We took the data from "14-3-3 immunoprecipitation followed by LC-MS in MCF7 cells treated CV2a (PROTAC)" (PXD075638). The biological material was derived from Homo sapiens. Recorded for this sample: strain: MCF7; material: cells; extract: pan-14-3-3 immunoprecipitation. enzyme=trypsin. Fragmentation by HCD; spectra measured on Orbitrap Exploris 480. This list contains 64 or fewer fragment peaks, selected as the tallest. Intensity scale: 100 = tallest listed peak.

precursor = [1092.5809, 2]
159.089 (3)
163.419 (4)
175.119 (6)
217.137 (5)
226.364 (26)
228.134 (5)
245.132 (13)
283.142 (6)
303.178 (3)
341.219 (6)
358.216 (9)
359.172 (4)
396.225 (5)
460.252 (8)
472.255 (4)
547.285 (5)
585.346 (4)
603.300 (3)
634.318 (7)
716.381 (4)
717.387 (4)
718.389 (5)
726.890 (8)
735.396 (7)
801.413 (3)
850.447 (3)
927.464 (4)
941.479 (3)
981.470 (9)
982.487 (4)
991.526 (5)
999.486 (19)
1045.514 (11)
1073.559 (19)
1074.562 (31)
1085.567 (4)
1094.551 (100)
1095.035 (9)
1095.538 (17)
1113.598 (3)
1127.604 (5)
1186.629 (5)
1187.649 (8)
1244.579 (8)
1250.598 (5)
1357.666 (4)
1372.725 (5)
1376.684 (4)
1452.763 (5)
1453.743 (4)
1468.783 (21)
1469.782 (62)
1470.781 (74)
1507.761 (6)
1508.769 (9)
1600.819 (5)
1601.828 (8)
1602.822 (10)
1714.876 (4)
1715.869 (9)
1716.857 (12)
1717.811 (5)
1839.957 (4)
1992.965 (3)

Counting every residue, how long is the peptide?
Peptide length = 20 residues.

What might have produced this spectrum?
LMLLNMPGQLPQTLSSPSTR (0.99)

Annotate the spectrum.
175.119 (y(1)); 217.137 (a(2)); 245.132 (b(2)); 358.216 (b(3)); 460.252 (y(4)); 547.285 (y(5)); 585.346 (b(5)); 634.318 (y(6)); 716.381 (b(6)); 1073.559 (y(10)); 1186.629 (y(11)); 1468.783 (y(14))

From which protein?
Hamartin (TSC1, Q92574), residues 317 to 336.

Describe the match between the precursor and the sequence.
Calculation gives m/z 1092.5794, hence an error of +1.4 ppm.